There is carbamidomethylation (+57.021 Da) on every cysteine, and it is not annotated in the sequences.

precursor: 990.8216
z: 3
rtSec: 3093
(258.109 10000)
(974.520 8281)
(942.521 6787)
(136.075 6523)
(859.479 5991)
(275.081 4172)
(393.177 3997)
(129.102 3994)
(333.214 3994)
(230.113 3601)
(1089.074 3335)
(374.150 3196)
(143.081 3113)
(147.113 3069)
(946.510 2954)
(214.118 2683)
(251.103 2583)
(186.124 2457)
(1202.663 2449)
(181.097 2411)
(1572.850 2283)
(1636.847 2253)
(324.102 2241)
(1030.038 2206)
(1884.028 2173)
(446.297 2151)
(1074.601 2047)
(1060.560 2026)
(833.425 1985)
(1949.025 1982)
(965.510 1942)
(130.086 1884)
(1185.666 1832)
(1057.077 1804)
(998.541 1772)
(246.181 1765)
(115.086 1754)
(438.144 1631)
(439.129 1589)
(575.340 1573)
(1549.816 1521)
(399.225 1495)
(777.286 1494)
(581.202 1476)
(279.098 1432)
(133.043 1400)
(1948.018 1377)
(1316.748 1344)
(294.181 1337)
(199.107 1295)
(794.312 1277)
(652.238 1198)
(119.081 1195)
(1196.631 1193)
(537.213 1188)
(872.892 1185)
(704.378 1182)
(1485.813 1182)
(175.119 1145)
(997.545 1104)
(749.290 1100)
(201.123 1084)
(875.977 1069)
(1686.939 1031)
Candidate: AADYCNVTQPTLSSM[+15.9949]IQKLEEELSVK 0.99
Mods: oxidation on M15 | Molecular formula: C126H208N32O46S2 | Precursor mass error: +2.3 ppm | Share of listed intensity explained: 82% | Measured neutral mass: 2969.443 Da
Fragment matches: y1 147.11 | y2 246.18 | y3 333.21 | y4 446.30 | y5 575.34 | y6 704.38 | y7 833.43 | y8 946.51 | y9 1074.60 | y10 1202.66 | y13 1549.82 | y14 1636.85 | y17 1948.02 | y17^2+ 974.52 | y19^2+ 1089.07 | b2 143.08 | b3 258.11 | b5 581.20 | b7 794.31 | y1-H2O 129.10 | y1-NH3 130.09 | y13-CH4SO 1485.81 | y14-CH4SO 1572.85 | y17-CH4SO 1884.03 | y17-CH4SO^2+ 942.52 | y17-H2O^2+ 965.51 | y18-NH3^2+ 1030.04 | y19-CH4SO^2+ 1057.08 | b7-NH3 777.29 | a2 115.09 | a3 230.11 | int PT-H2O 181.10 | int NV-CO 186.12 | int PT 199.11 | int VT 201.12 | int NV 214.12 | int DY-CO 251.10 | int CN 275.08 | int DY 279.10 | int YC 324.10 | int CNV 374.15 | int PTLS 399.23 | int YCN 438.14 | int DYC 439.13 | int YCNV 537.21 | immonium C(cam) 133.04 | immonium Y 136.08 | y17 13C 1949.03

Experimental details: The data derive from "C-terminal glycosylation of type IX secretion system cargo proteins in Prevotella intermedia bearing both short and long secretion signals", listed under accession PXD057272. Biological source: Prevotella intermedia ATCC 25611 = DSM 20706. Conditions of this sample: strain: ATCC 25611; medium: brain-heart infusion and tryptic soy broth with hemin, vitamin K and cysteine; time: 24 h growth. The proteins had been digested by trypsin. Which instrument? Orbitrap Fusion Lumos.